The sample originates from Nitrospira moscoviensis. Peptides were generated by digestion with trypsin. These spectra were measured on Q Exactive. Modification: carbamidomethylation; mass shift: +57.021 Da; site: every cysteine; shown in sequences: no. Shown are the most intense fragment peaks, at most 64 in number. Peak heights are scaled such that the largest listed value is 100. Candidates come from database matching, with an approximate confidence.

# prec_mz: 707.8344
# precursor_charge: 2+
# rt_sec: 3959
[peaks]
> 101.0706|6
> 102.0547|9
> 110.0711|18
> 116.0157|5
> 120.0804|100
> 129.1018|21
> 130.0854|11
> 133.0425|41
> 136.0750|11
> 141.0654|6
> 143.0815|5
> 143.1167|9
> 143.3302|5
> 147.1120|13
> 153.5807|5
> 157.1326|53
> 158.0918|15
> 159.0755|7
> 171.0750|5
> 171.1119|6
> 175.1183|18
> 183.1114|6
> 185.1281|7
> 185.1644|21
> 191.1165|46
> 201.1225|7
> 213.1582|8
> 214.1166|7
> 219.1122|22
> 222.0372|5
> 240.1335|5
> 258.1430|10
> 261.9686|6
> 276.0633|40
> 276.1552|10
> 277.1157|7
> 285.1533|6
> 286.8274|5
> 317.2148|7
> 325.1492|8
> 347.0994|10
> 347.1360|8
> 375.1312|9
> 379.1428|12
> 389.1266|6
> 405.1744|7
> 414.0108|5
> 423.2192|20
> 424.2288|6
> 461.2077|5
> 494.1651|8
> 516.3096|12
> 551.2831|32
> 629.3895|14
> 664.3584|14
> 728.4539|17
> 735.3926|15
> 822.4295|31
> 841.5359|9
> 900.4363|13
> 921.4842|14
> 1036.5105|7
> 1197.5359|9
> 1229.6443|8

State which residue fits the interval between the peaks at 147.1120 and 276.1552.
The gap amounts to 129.0432; the matching residue is glutamate (E) at residue mass 129.0426.

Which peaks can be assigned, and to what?
102.0547 → imm E
120.0804 → imm F
129.1018 → y1-H2O
130.0854 → y1-NH3
133.0425 → imm C(cam)
147.1120 → y1
191.1165 → a2
219.1122 → b2
258.1430 → y2-H2O
276.1552 → y2
347.0994 → internal-ACD
375.1312 → internal-CDV
379.1428 → b3
405.1744 → internal-GAFE
423.2192 → y3
494.1651 → b4
551.2831 → y5
664.3584 → y6
735.3926 → y7
822.4295 → y8
921.4842 → y9
1036.5105 → y10

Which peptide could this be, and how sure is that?
FACDVSAIGAFEK
Probability correct: 99%

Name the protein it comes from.
Spore protein YkvP/CgeB glycosyl transferase-like domain-containing protein (NITMOv2_3504, A0A0K2GG22), residues 179 to 191.

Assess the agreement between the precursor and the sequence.
A theoretical m/z of 707.8372 puts the error at -4.0 ppm.

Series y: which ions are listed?
y1, y2, y3, y5, y6, y7, y8, y9 and y10.

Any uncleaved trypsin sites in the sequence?
It has none.